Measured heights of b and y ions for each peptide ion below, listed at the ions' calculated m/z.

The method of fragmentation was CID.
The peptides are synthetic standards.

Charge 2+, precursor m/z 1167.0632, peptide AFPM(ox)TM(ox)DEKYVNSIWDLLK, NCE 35
- 373.281:57 (y3)
- 544.311:29 (y9^2)
- 674.387:86 (y5)
- 826.311:29 (b7)
- 874.503:57 (y7)
- 935.966:57 (y15^2)
- 955.354:57 (b8)
- 980.926:29 (b16^2)
- 988.546:143 (y8)
- 1009.484:29 (y16^2)
- 1037.469:57 (b17^2)
- 1058.010:1000 (y17^2)
- 1083.448:29 (b9)
- 1087.615:86 (y9)
- 1094.010:57 (b18^2)
- 1131.545:29 (y18^2)
- 1246.512:29 (b10)
- 1250.678:171 (y10)
- 1345.580:57 (b11)
- 1378.773:114 (y11)
- 1507.816:171 (y12)
- 1622.842:57 (y13)
- 1960.846:57 (b16)

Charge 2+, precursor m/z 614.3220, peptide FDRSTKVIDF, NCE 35
- 263.103:41 (b2)
- 281.113:206 (y2)
- 368.193:31 (b6^2)
- 394.197:82 (y3)
- 417.727:247 (b7^2)
- 419.204:41 (b3)
- 474.269:907 (b8^2)
- 483.274:505 (y8^2)
- 493.266:52 (y4)
- 506.236:31 (b4)
- 531.783:1000 (b9^2)
- 540.788:454 (y9^2)
- 607.283:103 (b5)
- 735.378:371 (b6)
- 809.440:21 (y7)
- 834.447:485 (b7)
- 947.531:278 (b8)
- 965.541:21 (y8)
- 1062.558:21 (b9)
- 1080.568:21 (y9)

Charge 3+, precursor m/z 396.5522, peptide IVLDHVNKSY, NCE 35
- 182.081:20 (y1)
- 213.160:90 (b2)
- 374.193:50 (y6^2)
- 431.706:30 (y7^2)
- 488.248:1000 (y8^2)
- 503.788:20 (b9^2)
- 511.251:10 (y4)
- 537.783:150 (y9^2)

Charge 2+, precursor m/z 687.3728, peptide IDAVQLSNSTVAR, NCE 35
- 229.118:110 (b2)
- 246.156:120 (y2)
- 300.155:220 (b3)
- 345.224:80 (y3)
- 399.224:180 (b4)
- 446.272:140 (y4)
- 488.265:60 (y9^2)
- 527.282:280 (b5)
- 533.304:170 (y5)
- 537.799:60 (y10^2)
- 573.317:90 (y11^2)
- 630.831:50 (y12^2)
- 640.366:340 (b6)
- 647.347:310 (y6)
- 727.398:70 (b7)
- 734.379:1000 (y7)
- 841.441:60 (b8)
- 847.463:710 (y8)
- 928.473:60 (b9)
- 975.522:900 (y9)
- 1029.521:30 (b10)
- 1074.590:90 (y10)
- 1128.589:100 (b11)
- 1145.627:40 (y11)
- 1199.627:50 (b12)

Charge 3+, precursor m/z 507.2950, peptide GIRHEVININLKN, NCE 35
- 187.624:20 (y3^2)
- 232.640:20 (b4^2)
- 261.156:50 (y2)
- 297.161:90 (b5^2)
- 301.187:10 (y5^2)
- 327.214:30 (b3)
- 346.696:520 (b6^2)
- 358.208:20 (y6^2)
- 374.240:50 (y3)
- 403.238:360 (b7^2)
- 414.751:60 (y7^2)
- 460.259:600 (b8^2)
- 464.273:130 (b4)
- 488.283:450 (y4)
- 516.801:80 (b9^2)
- 528.806:20 (y9^2)
- 573.823:1000 (b10^2)
- 593.315:140 (b5)
- 597.336:40 (y10^2)
- 601.367:150 (y5)
- 630.365:540 (b11^2)
- 675.386:50 (y11^2)
- 692.384:180 (b6)
- 694.412:230 (b12^2)
- 715.410:240 (y6)
- 731.928:10 (y12^2)
- 805.468:50 (b7)
- 828.494:130 (y7)
- 919.511:10 (b8)
- 927.562:20 (y8)